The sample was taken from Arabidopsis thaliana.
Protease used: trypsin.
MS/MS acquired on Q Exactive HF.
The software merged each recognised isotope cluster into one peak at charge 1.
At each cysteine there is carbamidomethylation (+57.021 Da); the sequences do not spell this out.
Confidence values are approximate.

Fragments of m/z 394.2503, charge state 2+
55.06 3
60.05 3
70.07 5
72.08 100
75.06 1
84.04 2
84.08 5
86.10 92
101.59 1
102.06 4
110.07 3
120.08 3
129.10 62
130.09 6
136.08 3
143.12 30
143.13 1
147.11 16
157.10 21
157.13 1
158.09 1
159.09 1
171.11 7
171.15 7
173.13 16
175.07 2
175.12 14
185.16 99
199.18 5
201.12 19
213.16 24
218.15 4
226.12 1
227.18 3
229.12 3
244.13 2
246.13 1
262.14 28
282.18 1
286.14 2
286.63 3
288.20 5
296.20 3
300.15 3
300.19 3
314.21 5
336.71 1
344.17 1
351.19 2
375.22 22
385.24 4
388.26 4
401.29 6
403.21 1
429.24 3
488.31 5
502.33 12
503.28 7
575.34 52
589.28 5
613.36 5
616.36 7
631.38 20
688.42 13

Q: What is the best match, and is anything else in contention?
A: VLSIIDK
Confidence: 99%
Other candidates: none close

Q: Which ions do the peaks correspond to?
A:
60.05  Imm-S
72.08  Imm-V
84.08  Imm-K-NH3
86.10  Imm-L/I
129.10  y1-H2O
130.09  y1-NH3
147.11  y1
173.13  internal-LS-CO
185.16  a2
199.18  internal-II-CO
201.12  internal-LS
213.16  b2
227.18  internal-II
229.12  internal-ID
244.13  y2-H2O
262.14  y2
282.18  b3-H2O
296.20  internal-LSI-H2O
300.19  b3
314.21  internal-LSI
375.22  y3
429.24  internal-SIID
488.31  y4
575.34  y5
688.42  y6

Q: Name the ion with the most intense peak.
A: mz=72.08; ion=Imm-V; description=the immonium ion of valine

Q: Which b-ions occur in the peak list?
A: b2 and b3.

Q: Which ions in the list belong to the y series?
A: y1, y2, y3, y4, y5 and y6.

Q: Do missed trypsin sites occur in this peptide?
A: Zero.